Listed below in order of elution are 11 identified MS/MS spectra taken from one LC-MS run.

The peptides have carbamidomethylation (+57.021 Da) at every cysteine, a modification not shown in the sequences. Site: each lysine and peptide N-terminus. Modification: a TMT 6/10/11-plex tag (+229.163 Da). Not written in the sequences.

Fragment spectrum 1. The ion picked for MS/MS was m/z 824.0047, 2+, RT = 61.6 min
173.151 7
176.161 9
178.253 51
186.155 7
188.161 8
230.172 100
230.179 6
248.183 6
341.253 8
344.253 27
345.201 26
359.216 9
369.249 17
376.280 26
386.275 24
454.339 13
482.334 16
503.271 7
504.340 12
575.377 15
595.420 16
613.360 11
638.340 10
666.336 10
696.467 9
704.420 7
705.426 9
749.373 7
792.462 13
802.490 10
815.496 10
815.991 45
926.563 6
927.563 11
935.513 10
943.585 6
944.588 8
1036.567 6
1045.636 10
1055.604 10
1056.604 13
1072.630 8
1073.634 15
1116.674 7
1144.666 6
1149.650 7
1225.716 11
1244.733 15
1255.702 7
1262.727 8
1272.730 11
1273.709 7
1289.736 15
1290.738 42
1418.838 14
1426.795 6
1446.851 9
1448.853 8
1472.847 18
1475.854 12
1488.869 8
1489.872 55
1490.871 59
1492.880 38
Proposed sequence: RILTTEEAQK - 99%
Monoisotopic mass: 1645.9769 Da
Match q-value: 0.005
Protein: ATP-dependent protease ATPase subunit HslU (hslU, B8FRG8)
Organism: Desulfitobacterium hafniense
Order not fixed by the main ion series: I2-E6
Annotated peaks: 230.172 [cleaved tag] | 376.280 [y1] | 386.275 [b1] | 482.334 [b2-17] | 504.340 [y2] | 575.377 [y3] | 595.420 [b3-17] | 696.467 [b4-17] | 704.420 [y4] | 815.496 [prec-17^2+] | 926.563 [b6-17] | 943.585 [b6] | 944.588 [b6 isotope] | 1055.604 [b7-17] | 1056.604 [b7-17 isotope] | 1072.630 [b7]

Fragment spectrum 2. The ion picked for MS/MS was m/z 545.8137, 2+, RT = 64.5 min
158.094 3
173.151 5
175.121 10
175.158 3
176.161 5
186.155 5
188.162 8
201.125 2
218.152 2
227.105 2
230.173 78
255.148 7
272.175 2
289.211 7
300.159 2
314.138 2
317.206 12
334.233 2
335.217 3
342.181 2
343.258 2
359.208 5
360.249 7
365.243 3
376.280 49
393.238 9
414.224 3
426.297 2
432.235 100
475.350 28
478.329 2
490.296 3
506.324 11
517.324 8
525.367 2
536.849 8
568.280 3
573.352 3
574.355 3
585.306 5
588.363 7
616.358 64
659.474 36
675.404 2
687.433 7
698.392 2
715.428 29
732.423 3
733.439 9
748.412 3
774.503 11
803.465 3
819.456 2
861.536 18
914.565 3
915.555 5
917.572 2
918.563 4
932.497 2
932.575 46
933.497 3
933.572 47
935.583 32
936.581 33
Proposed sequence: YIPESPR - 90%
Monoisotopic mass: 1089.6021 Da
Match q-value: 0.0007
Protein: Major facilitator superfamily MFS_1 (Dhaf_1482, B8FP09)
Organism: Desulfitobacterium hafniense
Order not fixed by the main ion series: P3-E4
Annotated peaks: 158.094 [y1-17] | 175.121 [y1] | 230.173 [cleaved tag] | 255.148 [y2-17] | 272.175 [y2] | 342.181 [y3-17] | 359.208 [y3] | 365.243 [a1] | 393.238 [b1] | 478.329 [a2] | 506.324 [b2] | 568.280 [y5-17] | 585.306 [y5] | 698.392 [y6] | 732.423 [b4] | 819.456 [b5]

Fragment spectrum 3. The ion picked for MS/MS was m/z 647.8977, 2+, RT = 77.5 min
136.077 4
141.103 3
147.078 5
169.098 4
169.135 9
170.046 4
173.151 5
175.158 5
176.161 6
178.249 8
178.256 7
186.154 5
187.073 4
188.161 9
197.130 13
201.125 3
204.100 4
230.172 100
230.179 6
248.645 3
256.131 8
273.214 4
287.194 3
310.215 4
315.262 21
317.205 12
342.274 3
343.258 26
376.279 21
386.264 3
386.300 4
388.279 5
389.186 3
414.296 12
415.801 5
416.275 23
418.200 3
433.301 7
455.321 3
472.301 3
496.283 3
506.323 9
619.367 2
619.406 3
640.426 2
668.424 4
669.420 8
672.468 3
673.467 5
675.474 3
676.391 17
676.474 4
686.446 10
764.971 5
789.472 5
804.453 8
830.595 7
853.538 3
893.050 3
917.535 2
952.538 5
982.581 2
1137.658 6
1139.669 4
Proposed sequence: LYIGNEK - 98%
Monoisotopic mass: 1293.7698 Da
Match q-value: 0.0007
Protein: Flagellar hook-associated protein 1 (flgK, B8FTW0)
Organism: Desulfitobacterium hafniense
Order not fixed by the main ion series: N5-E6
Annotated peaks: 136.077 [imm Y] | 230.172 [cleaved tag] | 315.262 [a1] | 343.258 [b1] | 376.279 [y1] | 506.323 [b2] | 619.367 [y3] | 619.406 [b3] | 676.391 [y4] | 789.472 [y5] | 952.538 [y6]

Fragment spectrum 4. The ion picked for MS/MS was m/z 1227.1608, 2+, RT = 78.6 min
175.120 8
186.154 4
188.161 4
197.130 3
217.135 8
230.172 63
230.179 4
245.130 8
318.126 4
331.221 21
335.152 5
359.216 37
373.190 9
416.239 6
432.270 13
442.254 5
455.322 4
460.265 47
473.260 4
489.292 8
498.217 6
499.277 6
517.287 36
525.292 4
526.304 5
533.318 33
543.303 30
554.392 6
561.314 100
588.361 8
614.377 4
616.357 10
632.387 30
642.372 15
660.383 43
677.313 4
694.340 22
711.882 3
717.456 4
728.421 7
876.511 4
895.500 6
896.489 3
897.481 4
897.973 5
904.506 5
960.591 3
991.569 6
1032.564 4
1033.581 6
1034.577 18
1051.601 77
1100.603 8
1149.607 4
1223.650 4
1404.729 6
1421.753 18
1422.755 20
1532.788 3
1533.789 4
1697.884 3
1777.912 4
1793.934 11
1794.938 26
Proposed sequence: ETTVPFQPTGDKPVYCR - 99%
Monoisotopic mass: 2452.2826 Da
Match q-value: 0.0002
Protein: Uncharacterized protein (Dhaf_1141, B8FZX6)
Organism: Desulfitobacterium hafniense
Order not fixed by the main ion series: P5-F6, P8-T9, G10-D11, P13-V14
Annotated peaks: 175.120 [y1] | 197.130 [int VP] | 217.135 [int PF-28] | 230.172 [cleaved tag] | 245.130 [int PF] | 318.126 [y2-17] | 331.221 [a1] | 335.152 [y2] | 359.216 [b1] | 373.190 [int PFQ] | 432.270 [a2] | 442.254 [b2-18] | 455.322 [int KP] | 460.265 [b2] | 498.217 [y3] | 533.318 [a3] | 543.303 [b3-18] | 554.392 [int KPV] | 561.314 [b3] | 632.387 [a4] | 642.372 [b4-18] | 660.383 [b4] | 677.313 [y5-17] | 694.340 [y5] | 717.456 [int KPVY] | 728.421 [int PTGDK] | 876.511 [a6] | 904.506 [b6] | 1032.564 [b7] | 1034.577 [y6-17] | 1051.601 [y6] | 1149.607 [y7-17] | 1223.650 [y8] | 1404.729 [y10-17] | 1421.753 [y10] | 1422.755 [y10 isotope] | 1532.788 [y11-17] | 1533.789 [y11-17 isotope] | 1793.934 [y13]

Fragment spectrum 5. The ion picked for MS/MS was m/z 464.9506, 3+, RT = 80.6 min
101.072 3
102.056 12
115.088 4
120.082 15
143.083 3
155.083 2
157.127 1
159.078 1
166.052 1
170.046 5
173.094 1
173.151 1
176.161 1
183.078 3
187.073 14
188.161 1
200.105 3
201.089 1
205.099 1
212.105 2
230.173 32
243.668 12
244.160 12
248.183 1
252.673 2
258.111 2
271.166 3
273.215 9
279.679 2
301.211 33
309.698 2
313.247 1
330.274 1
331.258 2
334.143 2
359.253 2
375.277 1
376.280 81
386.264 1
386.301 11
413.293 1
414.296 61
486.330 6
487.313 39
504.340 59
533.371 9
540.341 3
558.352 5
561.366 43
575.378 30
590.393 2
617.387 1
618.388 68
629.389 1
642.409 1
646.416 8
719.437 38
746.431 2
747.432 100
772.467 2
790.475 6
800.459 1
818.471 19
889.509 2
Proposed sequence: ALFGEAAQK - 99%
Monoisotopic mass: 1391.8178 Da
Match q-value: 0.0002
Protein: 3-oxoacyl-[acyl-carrier-protein] synthase 2 (Dhaf_3814, B8FRS0)
Organism: Desulfitobacterium hafniense
Order not fixed by the main ion series: none
Annotated peaks: 101.072 [imm Q] | 102.056 [imm E] | 115.088 [int AA-28] | 120.082 [imm F] | 143.083 [int AA] | 159.078 [int GE-28] | 173.094 [int EA-28] | 183.078 [int EA-18] | 187.073 [int GE] | 200.105 [int AQ] | 201.089 [int EA] | 205.099 [int FG] | 230.173 [cleaved tag] | 244.160 [y2-17^2+] | 252.673 [y2^2+] | 258.111 [int GEA] | 273.215 [a1] | 279.679 [y3-17^2+] | 301.211 [b1] | 334.143 [int FGE] | 359.253 [y1-17] | 376.280 [y1] | 386.301 [a2] | 414.296 [b2] | 486.330 [y2-18] | 487.313 [y2-17] | 504.340 [y2] | 533.371 [a3] | 558.352 [y3-17] | 561.366 [b3] | 575.378 [y3] | 590.393 [a4] | 618.388 [b4] | 629.389 [y4-17] | 646.416 [y4] | 719.437 [a5] | 747.432 [b5] | 790.475 [a6] | 800.459 [b6-18] | 818.471 [b6] | 889.509 [b7]

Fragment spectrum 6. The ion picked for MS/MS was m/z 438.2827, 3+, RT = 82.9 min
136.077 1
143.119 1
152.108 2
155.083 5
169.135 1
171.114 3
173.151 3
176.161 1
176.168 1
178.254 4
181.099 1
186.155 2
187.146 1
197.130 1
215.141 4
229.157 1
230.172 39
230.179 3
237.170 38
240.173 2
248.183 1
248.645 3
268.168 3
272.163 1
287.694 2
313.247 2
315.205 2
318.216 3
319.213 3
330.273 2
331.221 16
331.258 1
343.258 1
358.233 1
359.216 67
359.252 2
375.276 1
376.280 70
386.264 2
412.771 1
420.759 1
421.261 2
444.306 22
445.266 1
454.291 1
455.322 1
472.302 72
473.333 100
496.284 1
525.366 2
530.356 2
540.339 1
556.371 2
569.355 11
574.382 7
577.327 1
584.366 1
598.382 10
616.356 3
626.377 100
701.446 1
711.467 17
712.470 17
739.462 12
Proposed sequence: EIPGITPK - 99%
Monoisotopic mass: 1311.8168 Da
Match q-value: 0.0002
Protein: 4Fe-4S ferredoxin iron-sulfur binding domain protein (Dhaf_3470, B8FQ27)
Organism: Desulfitobacterium hafniense
Order not fixed by the main ion series: none
Annotated peaks: 143.119 [int GI-28] | 155.083 [int PG] | 171.114 [int GI] | 187.146 [int IT-28] | 197.130 [int IT-18] | 215.141 [int IT] | 230.172 [cleaved tag] | 237.170 [y2^2+] | 268.168 [int IPG] | 272.163 [int GIT] | 287.694 [y3^2+] | 331.221 [a1] | 359.216 [b1] | 359.252 [y1-17] | 376.280 [y1] | 444.306 [a2] | 454.291 [b2-18] | 455.322 [y2-18] | 472.302 [b2] | 473.333 [y2] | 556.371 [y3-18] | 569.355 [b3] | 574.382 [y3] | 598.382 [a4] | 626.377 [b4] | 711.467 [a5] | 739.462 [b5]

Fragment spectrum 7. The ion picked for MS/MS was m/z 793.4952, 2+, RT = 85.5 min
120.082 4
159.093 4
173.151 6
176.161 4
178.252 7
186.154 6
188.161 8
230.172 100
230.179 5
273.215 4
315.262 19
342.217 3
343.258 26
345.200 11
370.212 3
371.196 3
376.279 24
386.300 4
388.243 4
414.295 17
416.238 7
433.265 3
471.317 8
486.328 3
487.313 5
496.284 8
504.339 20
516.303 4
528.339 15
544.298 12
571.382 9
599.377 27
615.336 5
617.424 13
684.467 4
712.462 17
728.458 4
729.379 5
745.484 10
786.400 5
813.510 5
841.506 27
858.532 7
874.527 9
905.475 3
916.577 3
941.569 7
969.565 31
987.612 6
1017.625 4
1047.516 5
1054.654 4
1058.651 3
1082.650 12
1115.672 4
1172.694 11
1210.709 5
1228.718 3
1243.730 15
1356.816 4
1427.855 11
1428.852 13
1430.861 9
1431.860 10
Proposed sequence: LAGGALEQIQK - 99%
Monoisotopic mass: 1584.9605 Da
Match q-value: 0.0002
Protein: Histidinol-phosphatase (Dhaf_4086, B8FT79)
Organism: Desulfitobacterium hafniense
Order not fixed by the main ion series: none
Annotated peaks: 230.172 [cleaved tag] | 315.262 [a1] | 343.258 [b1] | 370.212 [int QIQ] | 371.196 [int LEQ] | 376.279 [y1] | 386.300 [a2] | 414.295 [b2] | 471.317 [b3] | 486.328 [y2-18] | 487.313 [y2-17] | 504.339 [y2] | 528.339 [b4] | 571.382 [a5] | 599.377 [b5] | 617.424 [y3] | 684.467 [a6] | 712.462 [b6] | 728.458 [y4-17] | 745.484 [y4] | 813.510 [a7] | 841.506 [b7] | 874.527 [y5] | 941.569 [a8] | 969.565 [b8] | 987.612 [y6] | 1054.654 [a9] | 1058.651 [y7] | 1082.650 [b9] | 1115.672 [y8] | 1172.694 [y9] | 1210.709 [b10] | 1243.730 [y10]

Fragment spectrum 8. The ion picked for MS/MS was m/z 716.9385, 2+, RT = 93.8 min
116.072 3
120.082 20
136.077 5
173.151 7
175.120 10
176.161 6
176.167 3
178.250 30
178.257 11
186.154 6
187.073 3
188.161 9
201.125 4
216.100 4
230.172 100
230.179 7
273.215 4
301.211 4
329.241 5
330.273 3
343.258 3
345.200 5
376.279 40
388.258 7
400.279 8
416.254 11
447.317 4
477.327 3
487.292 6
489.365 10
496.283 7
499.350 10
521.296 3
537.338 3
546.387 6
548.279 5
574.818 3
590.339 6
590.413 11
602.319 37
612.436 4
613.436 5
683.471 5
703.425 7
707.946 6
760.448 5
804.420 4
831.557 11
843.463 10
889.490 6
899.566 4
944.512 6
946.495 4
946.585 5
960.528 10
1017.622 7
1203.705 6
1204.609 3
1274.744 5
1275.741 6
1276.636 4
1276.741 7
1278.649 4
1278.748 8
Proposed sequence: WADIQTLK - 99%
Monoisotopic mass: 1431.8491 Da
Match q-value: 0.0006
Protein: Uncharacterized protein (Dhaf_3547, B8FQA4)
Organism: Desulfitobacterium hafniense
Order not fixed by the main ion series: I4-Q5
Annotated peaks: 230.172 [cleaved tag] | 376.279 [y1] | 388.258 [a1] | 416.254 [b1] | 487.292 [b2] | 489.365 [y2] | 590.413 [y3] | 602.319 [b3] | 831.557 [y5] | 843.463 [b5] | 944.512 [b6] | 946.585 [y6] | 1017.622 [y7]

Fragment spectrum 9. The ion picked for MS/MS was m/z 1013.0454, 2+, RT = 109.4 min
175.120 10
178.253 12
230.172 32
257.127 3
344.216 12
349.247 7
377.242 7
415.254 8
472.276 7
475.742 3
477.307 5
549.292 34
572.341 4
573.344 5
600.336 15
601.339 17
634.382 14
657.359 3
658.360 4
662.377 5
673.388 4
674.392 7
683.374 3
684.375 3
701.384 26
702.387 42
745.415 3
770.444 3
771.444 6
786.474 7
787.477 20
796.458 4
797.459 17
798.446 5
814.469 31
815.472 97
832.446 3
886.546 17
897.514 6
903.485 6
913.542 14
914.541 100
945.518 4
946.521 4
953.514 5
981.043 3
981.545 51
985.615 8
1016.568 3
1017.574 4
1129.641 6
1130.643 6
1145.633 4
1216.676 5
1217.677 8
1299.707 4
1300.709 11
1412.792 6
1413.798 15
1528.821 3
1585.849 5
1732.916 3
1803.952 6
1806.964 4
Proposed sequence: FGDIM(ox)SAIQSSIQQVR - 90%
Monoisotopic mass: 2024.0564 Da
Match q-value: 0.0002
Protein: Methyl-accepting chemotaxis sensory transducer (Dhaf_4393, B8FVJ6)
Organism: Desulfitobacterium hafniense
Order not fixed by the main ion series: G2-D3, A7-I8, Q9-V15
Annotated peaks: 175.120 [y1] | 230.172 [cleaved tag] | 349.247 [a1] | 377.242 [b1] | 549.292 [b3] | 634.382 [a4] | 662.377 [b4] | 745.415 [b5-64] | 832.446 [b6-64] | 903.485 [b7-64] | 945.518 [y8] | 946.521 [y8 isotope] | 981.043 [prec-64^2+] | 1016.568 [b8-64] | 1017.574 [b8-64 isotope] | 1129.641 [y10] | 1130.643 [y10 isotope] | 1216.676 [y11] | 1299.707 [y12-64] | 1412.792 [y13-64]

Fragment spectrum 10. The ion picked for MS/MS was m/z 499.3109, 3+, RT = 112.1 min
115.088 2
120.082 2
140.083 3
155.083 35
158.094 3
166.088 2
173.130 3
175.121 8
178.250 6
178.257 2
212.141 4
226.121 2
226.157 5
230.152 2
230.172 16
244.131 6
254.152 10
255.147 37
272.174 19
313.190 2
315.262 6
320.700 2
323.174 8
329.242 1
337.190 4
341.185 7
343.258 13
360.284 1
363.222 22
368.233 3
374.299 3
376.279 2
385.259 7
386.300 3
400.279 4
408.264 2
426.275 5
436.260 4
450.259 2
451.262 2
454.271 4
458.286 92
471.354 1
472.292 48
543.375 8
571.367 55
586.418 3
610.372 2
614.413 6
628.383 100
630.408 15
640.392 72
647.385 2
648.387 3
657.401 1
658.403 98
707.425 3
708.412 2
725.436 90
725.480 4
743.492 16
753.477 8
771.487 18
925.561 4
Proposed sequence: LDISLPGVSLPR - 99%
Monoisotopic mass: 1494.8973 Da
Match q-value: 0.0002
Protein: Phenylalanine--tRNA ligase alpha subunit (pheS, B8G0L8)
Organism: Desulfitobacterium hafniense
Order not fixed by the main ion series: none
Annotated peaks: 155.083 [int PG] | 158.094 [y1-17] | 175.121 [y1] | 226.121 [int GVS-18] | 230.172 [cleaved tag] | 244.131 [int GVS] | 254.152 [int PGV] | 255.147 [y2-17] | 272.174 [y2] | 315.262 [a1] | 341.185 [int PGVS] | 343.258 [b1] | 363.222 [y7^2+] | 368.233 [y3-17] | 385.259 [y3] | 454.271 [y9-18^2+] | 458.286 [b2] | 472.292 [y4] | 543.375 [a3] | 571.367 [b3] | 610.372 [y6-18] | 628.383 [y6] | 630.408 [a4] | 640.392 [b4-18] | 658.403 [b4] | 707.425 [y7-18] | 708.412 [y7-17] | 725.436 [y7] | 743.492 [a5] | 753.477 [b5-18] | 771.487 [b5] | 925.561 [b7]

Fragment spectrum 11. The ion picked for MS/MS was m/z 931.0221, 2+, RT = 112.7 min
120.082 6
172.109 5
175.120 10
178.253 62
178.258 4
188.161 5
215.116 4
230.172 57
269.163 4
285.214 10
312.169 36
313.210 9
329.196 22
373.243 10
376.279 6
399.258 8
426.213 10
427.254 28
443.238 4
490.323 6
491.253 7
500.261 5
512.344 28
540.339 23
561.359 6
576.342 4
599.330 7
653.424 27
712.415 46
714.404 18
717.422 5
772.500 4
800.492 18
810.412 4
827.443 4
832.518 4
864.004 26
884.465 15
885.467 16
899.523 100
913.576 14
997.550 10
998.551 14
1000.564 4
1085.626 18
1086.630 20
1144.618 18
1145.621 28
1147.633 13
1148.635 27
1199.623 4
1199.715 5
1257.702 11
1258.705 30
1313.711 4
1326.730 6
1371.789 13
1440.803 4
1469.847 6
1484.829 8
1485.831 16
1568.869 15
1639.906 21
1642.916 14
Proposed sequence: M(ox)NILFIGDIVGNPGR - 99%
Monoisotopic mass: 1860.0130 Da
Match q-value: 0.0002
Protein: Metallophosphoesterase (Dhaf_3102, B8G064)
Organism: Desulfitobacterium hafniense
Order not fixed by the main ion series: P13-G14
Annotated peaks: 120.082 [imm F] | 175.120 [y1] | 215.116 [y2-17] | 230.172 [cleaved tag] | 312.169 [y3-17] | 329.196 [y3] | 426.213 [y4-17] | 427.254 [b2-64] | 443.238 [y4] | 491.253 [b2] | 500.261 [y5] | 540.339 [b3-64] | 576.342 [a3] | 599.330 [y6] | 653.424 [b4-64] | 712.415 [y7] | 717.422 [b4] | 800.492 [b5-64] | 810.412 [y8-17] | 827.443 [y8] | 884.465 [y9] | 885.467 [y9 isotope] | 913.576 [b6-64] | 997.550 [y10] | 1085.626 [b8-64] | 1086.630 [b8-64 isotope] | 1144.618 [y11] | 1257.702 [y12] | 1484.829 [y14]

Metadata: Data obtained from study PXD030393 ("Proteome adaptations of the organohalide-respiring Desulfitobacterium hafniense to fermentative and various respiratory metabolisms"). Taxonomy: Desulfitobacterium hafniense DCB-2. Conditions of this sample: strain: DCB-2; material: cells; extract: OFF-Gel peptide fraction; fraction: 07. Proteolytic enzyme: trypsin. MS/MS on Orbitrap Fusion Lumos, fragmentation by HCD.